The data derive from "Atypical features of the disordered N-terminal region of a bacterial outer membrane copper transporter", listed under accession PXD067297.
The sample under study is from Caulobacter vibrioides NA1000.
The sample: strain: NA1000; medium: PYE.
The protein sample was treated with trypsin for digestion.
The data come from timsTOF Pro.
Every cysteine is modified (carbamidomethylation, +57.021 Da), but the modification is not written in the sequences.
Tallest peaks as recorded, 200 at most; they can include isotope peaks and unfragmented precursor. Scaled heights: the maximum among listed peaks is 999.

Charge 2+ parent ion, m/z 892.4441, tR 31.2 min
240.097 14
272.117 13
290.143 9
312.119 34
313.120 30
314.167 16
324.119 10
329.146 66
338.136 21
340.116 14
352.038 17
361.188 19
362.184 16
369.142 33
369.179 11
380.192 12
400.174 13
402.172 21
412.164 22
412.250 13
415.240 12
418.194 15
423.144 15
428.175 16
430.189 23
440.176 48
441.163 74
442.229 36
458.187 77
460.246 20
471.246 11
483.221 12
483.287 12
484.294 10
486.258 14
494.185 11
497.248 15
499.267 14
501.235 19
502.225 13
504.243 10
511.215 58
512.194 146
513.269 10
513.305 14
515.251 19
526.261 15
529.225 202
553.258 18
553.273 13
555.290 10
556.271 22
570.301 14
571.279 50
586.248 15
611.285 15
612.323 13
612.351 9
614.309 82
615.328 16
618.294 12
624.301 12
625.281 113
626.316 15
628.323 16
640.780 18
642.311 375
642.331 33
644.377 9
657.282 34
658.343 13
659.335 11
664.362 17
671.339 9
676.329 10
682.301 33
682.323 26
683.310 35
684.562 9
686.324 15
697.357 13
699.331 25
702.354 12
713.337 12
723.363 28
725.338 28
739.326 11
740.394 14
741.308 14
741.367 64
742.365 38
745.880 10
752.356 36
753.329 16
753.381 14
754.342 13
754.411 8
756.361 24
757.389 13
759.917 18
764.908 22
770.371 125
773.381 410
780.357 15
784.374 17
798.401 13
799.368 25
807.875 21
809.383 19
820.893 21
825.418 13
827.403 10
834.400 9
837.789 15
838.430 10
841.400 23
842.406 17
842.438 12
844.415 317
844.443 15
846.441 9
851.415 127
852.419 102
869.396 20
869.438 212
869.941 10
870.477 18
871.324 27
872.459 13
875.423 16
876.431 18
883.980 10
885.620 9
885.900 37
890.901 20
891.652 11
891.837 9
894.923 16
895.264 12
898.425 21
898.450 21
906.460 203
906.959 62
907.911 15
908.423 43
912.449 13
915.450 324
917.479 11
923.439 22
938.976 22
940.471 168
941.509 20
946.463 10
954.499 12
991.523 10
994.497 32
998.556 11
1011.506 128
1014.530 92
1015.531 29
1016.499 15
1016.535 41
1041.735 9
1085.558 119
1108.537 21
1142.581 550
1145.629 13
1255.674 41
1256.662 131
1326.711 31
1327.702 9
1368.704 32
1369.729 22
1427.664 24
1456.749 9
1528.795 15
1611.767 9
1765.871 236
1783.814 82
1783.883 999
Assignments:
1783.88 → precursor
1142.58 → y12
773.38 → y7
642.31 → b6
915.45 → y9
844.42 → y8
869.44 → b9
529.23 → b5
940.47 → b10
512.19 → b5-NH3
1011.51 → b11
851.42 → b9-H2O
770.37 → b8
1085.56 → y11
625.28 → b6-NH3
852.42 → b9-H2O iso1
1014.53 → y10
458.19 → b4
441.16 → b4-NH3
329.15 → b3
511.22 → b5-H2O
440.18 → b4-H2O
1255.67 → y13
752.36 → b8-H2O
312.12 → b3-NH3
682.30 → b7-NH3
994.50 → b11-NH3
1326.71 → y14
1015.53 → y10 iso1
699.33 → b7
756.36 → y7-NH3
923.44 → b10-NH3
898.43 → y9-NH3
460.25 → y4
361.19 → y3
753.33 → b8-NH3
240.10 → b2-H2O
624.30 → b6-H2O
676.33 → y6
827.40 → y8-NH3
671.34 → a7
290.14 → y2
Likeliest peptide: QEAEAIGAVAAPTDVADR, 0.99
Mods: none
Formula: C74H122N22O29
Precursor error: -0.6 ppm
Backbone bonds with an ion: 13 of 17
From protein: Short chain dehydrogenase (CCNA_03799, A0A0H3CG21)
Neutral mass: 1782.874 Da
Stretches of unproven order: Q1-A3, T13-D14, D17-R18